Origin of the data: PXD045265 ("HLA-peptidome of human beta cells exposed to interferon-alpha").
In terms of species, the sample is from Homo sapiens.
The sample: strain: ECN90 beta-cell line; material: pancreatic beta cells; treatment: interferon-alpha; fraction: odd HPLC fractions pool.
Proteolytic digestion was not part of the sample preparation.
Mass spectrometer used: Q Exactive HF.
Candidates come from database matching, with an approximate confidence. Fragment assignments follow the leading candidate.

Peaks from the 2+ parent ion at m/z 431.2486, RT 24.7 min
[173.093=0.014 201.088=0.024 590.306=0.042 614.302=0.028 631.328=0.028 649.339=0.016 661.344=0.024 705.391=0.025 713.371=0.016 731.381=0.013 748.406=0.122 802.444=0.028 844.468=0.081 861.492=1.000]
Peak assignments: 705.391 [y7]; 631.328 [b6]; 614.302 [b6-NH3]; 713.371 [b7-NH3]; 861.492 [p]
First choice: RSGSSRVL
Match confidence: 90%
Mods: none; Chemical formula: C34H64N14O12; Monoisotopic mass: 860.4828 Da; Precursor mass error: -0.2 ppm; Order not shown by the fragments: S2-R6, V7-L8